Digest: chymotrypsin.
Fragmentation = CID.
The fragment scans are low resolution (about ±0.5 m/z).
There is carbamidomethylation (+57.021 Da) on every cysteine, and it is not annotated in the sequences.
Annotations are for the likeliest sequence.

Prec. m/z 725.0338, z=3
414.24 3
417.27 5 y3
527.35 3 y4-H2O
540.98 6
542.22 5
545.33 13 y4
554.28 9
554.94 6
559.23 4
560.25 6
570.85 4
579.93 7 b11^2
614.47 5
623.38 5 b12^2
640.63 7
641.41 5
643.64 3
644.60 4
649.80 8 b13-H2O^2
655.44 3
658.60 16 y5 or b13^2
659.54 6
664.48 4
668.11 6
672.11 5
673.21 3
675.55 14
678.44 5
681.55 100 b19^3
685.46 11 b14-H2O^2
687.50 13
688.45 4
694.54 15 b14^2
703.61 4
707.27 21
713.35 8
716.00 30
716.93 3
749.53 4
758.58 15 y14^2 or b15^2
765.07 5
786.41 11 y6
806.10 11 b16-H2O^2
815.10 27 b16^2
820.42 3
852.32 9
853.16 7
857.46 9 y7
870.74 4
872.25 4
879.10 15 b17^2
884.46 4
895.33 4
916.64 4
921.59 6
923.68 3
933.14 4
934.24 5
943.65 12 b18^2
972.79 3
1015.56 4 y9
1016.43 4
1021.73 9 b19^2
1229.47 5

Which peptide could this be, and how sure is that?
* EVDGTRGQSEVSAAQLQERL: very high

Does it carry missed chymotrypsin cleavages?
1 altogether: after L16.